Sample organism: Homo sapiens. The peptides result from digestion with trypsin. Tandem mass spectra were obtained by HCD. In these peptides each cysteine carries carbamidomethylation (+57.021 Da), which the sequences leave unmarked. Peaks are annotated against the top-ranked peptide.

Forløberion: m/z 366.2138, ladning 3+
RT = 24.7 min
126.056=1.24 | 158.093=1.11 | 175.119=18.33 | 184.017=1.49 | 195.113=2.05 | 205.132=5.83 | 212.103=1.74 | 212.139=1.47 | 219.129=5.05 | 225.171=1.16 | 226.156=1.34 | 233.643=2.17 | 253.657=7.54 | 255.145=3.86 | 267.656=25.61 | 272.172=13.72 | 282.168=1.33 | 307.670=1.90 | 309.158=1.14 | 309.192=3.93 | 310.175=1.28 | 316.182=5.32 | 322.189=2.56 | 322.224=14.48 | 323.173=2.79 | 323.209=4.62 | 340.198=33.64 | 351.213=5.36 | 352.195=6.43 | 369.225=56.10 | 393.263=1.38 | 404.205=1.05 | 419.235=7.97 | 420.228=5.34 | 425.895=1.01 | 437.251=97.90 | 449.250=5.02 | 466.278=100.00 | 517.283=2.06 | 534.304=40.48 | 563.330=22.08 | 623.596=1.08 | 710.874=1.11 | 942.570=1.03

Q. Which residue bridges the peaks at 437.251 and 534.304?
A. A difference of 97.053 is observed; it matches proline (P), residue mass 97.053.

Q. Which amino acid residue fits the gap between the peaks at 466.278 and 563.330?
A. The step is 97.052; proline (P) has residue mass 97.053 and matches it.

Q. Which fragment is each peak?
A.
ion	m/z
y1	175.119
y2	272.172
y3	369.225
y4	466.278
y4^2	233.643
y5	563.330
y5^2	282.168
b2	226.156
b3	340.198
b4	437.251
b4^2	219.129
b5	534.304
b5^2	267.656
b6^2	316.182
y1-NH3	158.093
y2-NH3	255.145
y3-H2O	351.213
y3-NH3	352.195
y4-NH3	449.250
b3-H2O	322.189
b3-NH3	323.173
b4-NH3	420.228
b5-NH3	517.283
b6-NH3^2	307.670
int PP	195.113
int PN	212.103
int PNP	309.158

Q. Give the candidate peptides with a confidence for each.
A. KPNPPPPPPR
Chance of being right: 0.99